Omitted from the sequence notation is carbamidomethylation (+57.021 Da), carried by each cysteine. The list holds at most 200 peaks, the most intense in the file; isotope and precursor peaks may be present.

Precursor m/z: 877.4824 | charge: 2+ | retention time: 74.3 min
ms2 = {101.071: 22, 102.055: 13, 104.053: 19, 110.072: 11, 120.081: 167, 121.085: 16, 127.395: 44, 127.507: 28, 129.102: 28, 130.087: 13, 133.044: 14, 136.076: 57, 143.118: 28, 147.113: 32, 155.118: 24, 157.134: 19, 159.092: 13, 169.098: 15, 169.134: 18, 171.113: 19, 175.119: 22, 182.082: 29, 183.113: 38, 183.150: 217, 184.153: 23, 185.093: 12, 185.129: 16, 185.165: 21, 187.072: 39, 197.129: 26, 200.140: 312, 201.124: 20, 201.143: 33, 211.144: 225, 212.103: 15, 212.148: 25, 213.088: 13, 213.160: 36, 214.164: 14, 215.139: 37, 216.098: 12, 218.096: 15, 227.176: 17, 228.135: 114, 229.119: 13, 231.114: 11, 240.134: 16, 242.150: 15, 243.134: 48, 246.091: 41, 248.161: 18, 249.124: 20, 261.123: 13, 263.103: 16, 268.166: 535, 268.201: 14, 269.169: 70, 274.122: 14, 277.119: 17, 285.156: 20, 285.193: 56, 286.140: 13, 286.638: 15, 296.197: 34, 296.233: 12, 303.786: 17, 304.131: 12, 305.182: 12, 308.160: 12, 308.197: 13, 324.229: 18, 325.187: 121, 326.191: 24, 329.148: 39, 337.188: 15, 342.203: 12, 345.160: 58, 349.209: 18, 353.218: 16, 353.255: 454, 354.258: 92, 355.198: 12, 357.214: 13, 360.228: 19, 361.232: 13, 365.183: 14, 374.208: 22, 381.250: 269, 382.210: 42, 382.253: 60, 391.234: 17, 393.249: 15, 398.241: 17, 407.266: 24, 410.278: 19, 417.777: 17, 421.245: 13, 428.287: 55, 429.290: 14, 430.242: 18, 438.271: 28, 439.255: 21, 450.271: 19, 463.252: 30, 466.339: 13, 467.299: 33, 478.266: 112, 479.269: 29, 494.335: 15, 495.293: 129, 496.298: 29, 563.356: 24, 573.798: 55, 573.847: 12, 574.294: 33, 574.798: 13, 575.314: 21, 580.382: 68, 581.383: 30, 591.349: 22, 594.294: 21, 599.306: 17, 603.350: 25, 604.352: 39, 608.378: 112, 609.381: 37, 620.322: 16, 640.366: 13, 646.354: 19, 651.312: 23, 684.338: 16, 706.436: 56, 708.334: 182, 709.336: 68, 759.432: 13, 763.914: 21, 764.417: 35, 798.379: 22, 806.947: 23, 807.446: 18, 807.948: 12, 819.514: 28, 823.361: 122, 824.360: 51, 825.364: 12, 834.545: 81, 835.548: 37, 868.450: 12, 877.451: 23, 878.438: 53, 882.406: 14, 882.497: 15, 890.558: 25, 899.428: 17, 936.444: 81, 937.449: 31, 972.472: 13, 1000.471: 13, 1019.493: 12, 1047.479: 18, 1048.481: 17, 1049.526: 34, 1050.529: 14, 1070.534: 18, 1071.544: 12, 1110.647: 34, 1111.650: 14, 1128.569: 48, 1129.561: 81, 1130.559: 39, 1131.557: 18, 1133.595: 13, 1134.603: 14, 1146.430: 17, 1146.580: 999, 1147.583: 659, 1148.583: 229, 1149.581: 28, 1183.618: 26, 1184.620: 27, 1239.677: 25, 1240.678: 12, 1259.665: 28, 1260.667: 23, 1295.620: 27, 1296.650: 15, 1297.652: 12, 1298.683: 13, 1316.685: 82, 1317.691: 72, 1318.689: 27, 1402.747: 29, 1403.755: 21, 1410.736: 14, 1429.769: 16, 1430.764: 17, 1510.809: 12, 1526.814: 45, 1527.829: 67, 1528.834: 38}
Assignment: NLPLGIPLIDGGMNTTK (99%)
Formula: C77H132N20O24S; Bond coverage: 15 of 16; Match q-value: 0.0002; From protein: NADH dehydrogenase [ubiquinone] 1 alpha subcomplex subunit 9, mitochondrial (LOC116308660, A0A6P8JF47); Observed mass: 1752.950 Da
Peak identities:
- 104.053: immonium M
- 129.102: y1-H2O
- 130.087: y1-NH3
- 143.118: internal LG-CO
- 147.113: y1
- 171.113: internal LG
- 183.150: internal LP-CO
- 184.153: internal LP-CO M+1
- 200.140: a2
- 201.124: internal ID-CO
- 201.143: a2 M+1
- 211.144: internal LP
- 212.148: internal LP M+1
- 216.098: internal NT
- 218.096: internal MN-CO
- 227.176: internal LI
- 228.135: b2
- 229.119: internal ID
- 246.091: internal MN
- 248.161: y2
- 268.166: internal PLG
- 269.169: internal PLG M+1
- 286.140: internal IDG
- 308.160: b3-NH3
- 324.229: internal LPL
- 325.187: b3
- 326.191: b3 M+1
- 342.203: internal LID
- 349.209: y3
- 381.250: internal LPLG
- 382.253: internal LPLG M+1
- 410.278: a4
- 421.245: b4-NH3
- 438.271: b4
- 439.255: internal PLID
- 463.252: y4
- 467.299: a5
- 478.266: b5-NH3
- 479.269: b5-NH3 M+1
- 495.293: b5
- 496.298: b5 M+1
- 573.798: y11^2
- 574.294: y11^2 M+1
- 574.798: y11^2 M+2
- 580.382: a6
- 581.383: a6 M+1
- 591.349: b6-NH3
- 594.294: y5
- 608.378: b6
- 609.381: b6 M+1
- 651.312: y6
- 708.334: y7
- 709.336: y7 M+1
- 763.914: y15^2
- 764.417: y15^2 M+1
- 823.361: y8
- 824.360: y8 M+1
- 825.364: y8 M+2
- 936.444: y9
- 937.449: y9 M+1
- 1049.526: y10
- 1050.529: y10 M+1
- 1128.569: y11-H2O
- 1129.561: y11-NH3
- 1130.559: y11-NH3 M+1
- 1131.557: y11-NH3 M+2
- 1146.580: y11
- 1147.583: y11 M+1
- 1148.583: y11 M+2
- 1149.581: y11 M+3
- 1259.665: y12
- 1260.667: y12 M+1
- 1298.683: y13-H2O
- 1316.685: y13
- 1317.691: y13 M+1
- 1318.689: y13 M+2
- 1429.769: y14
- 1430.764: y14 M+1
- 1526.814: y15
- 1527.829: y15 M+1
- 1528.834: y15 M+2

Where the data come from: Source species: Actinia fragacea. Recorded for this sample: extract: SDT buffer protein extract, trypsin digest. For digestion, trypsin was used. Recorded with HCD fragmentation (instrument: Q Exactive HF).